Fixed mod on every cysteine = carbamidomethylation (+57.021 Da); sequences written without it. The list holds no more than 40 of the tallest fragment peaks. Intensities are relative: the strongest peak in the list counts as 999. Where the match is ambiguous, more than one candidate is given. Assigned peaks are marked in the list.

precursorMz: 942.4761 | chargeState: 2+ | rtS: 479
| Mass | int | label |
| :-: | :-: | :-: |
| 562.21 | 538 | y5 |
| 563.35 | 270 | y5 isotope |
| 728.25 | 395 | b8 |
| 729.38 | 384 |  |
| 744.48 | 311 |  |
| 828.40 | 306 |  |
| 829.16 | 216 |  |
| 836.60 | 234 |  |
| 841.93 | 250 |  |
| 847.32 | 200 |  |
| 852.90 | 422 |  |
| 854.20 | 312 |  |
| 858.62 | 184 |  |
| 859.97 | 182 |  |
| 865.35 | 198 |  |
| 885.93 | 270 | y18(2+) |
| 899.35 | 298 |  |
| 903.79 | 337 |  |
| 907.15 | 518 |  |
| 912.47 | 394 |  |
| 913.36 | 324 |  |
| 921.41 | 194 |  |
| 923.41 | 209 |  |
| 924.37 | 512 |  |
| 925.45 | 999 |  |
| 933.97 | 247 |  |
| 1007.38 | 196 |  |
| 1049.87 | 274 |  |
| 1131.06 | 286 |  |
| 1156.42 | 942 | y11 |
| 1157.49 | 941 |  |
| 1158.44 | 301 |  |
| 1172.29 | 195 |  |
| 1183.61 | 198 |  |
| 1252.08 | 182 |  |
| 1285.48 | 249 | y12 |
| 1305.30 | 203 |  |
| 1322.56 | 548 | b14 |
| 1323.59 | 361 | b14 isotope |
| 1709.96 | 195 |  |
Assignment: LAGKGTAEPHSASDAGMKR (confidence 0.90)
PTMs: none
Elemental formula: C77H130N26O27S
Theoretical neutral mass: 1882.9319 Da
Bonds covered: 4 of 18
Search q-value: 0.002
From protein: Lysophosphatidylserine lipase ABHD12 (Abhd12, Q99LR1)
Residues: 42-60
Organism: Mus musculus
Neutral mass: 1882.938 Da
Order not shown by the fragments: A2-A7, P9-D14, A15-R19

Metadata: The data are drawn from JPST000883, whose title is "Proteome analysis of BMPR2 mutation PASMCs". The sample comes from Mus musculus. Proteomic LC-MS/MS on an Orbitrap Fusion with CID fragmentation. Recorded for this sample: material: pulmonary artery smooth muscle cells; genotype: BMPR2 mutant, PERK conditional knockout; treatment: hypoxia. Digestion protease: trypsin. The mass spectrometer was Orbitrap Fusion ETD. Fragment tolerance: 0.5 m/z.